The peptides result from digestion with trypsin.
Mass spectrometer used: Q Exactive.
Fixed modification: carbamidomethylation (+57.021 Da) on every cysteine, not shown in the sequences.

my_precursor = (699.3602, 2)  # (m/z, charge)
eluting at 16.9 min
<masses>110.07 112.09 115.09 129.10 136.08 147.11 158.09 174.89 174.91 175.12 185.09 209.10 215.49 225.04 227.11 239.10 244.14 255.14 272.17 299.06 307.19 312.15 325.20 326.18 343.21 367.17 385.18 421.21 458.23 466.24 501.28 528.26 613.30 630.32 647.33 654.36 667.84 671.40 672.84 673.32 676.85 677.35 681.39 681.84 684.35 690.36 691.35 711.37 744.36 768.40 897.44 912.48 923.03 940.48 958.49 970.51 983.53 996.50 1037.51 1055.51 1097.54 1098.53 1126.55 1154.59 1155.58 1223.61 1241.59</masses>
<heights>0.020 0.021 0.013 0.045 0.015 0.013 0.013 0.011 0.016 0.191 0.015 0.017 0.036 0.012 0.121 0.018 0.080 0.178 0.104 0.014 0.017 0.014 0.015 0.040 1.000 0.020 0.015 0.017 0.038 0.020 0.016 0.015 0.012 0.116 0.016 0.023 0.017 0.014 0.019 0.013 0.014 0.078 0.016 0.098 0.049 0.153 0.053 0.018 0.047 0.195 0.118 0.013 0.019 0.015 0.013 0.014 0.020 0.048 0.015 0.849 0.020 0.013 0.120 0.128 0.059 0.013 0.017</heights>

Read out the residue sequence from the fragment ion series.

Precursor: m/z 699.3602; charge: 2+; neutral mass: 1396.706 Da.

y ions in order from the C-terminus, measured from water plus a proton (19.018):
y1 175.12: +156.10 = R
y2 272.17: +97.05 = P
y3 343.21: +71.04 = A
y4 458.23: +115.02 = D
y6 654.36: +196.13 = perhaps P + V (order unknown)
y7 711.37: +57.01 = G
y8 768.40: +57.03 = G
y9 897.44: +129.04 = E
y10 996.50: +99.06 = V
y11 1097.54: +101.04 = T
Spacing between the final y ion and MH+: 300.17 = an unassigned stretch

b-ion series, N-terminus onward, starting at 1.007 (a proton):
b2 244.14: +243.13 = perhaps D + K, or R + S (order unknown)
b? 501.28: +257.14 = perhaps E + K, or R + T (order unknown)
b? 630.32: +129.04 = E
b? 744.36: +114.04 = tentatively N, or G + G
b? 940.48: +196.12 = perhaps P + V (order unknown)
b? 1055.51: +115.03 = D
b? 1126.55: +71.04 = A
b? 1223.61: +97.06 = P
From the final b ion to the whole peptide (MH+ minus water): 156.09 = R

Across the two ladders, b 244.14 to the complement of y 1097.54: 57.04 = G

These steps get as far as <243.13>GTVEGG<196.12>DAPR, leaving the gaps open.

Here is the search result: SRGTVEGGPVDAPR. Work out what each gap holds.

243.13 Da is SR, whose residues add up to 243.133.
196.12 Da is PV, whose residues add up to 196.121.
The peptide's calculated mass is 1396.706 Da.

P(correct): 99%
Peak annotations: {"175.12": "y1", "272.17": "y2", "343.21": "y3", "458.23": "y4", "654.36": "y6", "711.37": "y7", "768.40": "y8", "897.44": "y9", "996.50": "y10", "1097.54": "y11", "1154.59": "y12", "244.14": "b2", "501.28": "b5", "630.32": "b6", "744.36": "b8", "421.21": "b9++", "940.48": "b10", "1055.51": "b11", "528.26": "b11++", "1126.55": "b12", "1223.61": "b13", "158.09": "y1-NH3", "255.14": "y2-NH3", "325.20": "y3-H2O", "326.18": "y3-NH3", "647.33": "y13-NH3++", "227.11": "b2-NH3", "385.18": "b4-NH3", "613.30": "b6-NH3", "1037.51": "b11-H2O", "690.36": "prec-H2O++", "312.15": "internal-PVD", "112.09": "imm(R-NH3)"}